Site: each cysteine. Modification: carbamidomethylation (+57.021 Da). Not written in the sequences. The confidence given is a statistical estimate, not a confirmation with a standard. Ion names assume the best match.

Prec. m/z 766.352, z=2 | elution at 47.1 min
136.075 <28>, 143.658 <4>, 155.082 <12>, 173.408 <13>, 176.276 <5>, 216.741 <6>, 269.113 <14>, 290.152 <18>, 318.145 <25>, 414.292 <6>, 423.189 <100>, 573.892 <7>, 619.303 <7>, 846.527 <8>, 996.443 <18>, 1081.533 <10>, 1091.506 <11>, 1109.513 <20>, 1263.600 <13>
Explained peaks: y2 = 269.113 | y4 = 423.189 | b6 = 619.303 | b9 = 996.443 | b10 = 1109.513 | b12 = 1263.600 | b10-H2O = 1091.506 | internal PG = 155.082 | internal PGY = 318.145 | imm Y = 136.075
Top hit: TEGLFAFDDIPGYS
P(correct): 85%
Chemical formula: C71H98N14O24
Matched intensity: 76%
Backbone bonds with an ion: 4 of 13
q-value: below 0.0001
Protein's organism: Ferrimicrobium acidiphilum
Stretches of unproven order: T1-A6, F7-D9, P11-G12, Y13-S14

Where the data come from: Species of origin: Ferrimicrobium acidiphilum DSM 19497. Sample details: strain: DSM 19497; material: cells. Enzymatic digestion was performed using trypsin. The measurements used Orbitrap Fusion as the mass spectrometer and HCD for fragmentation.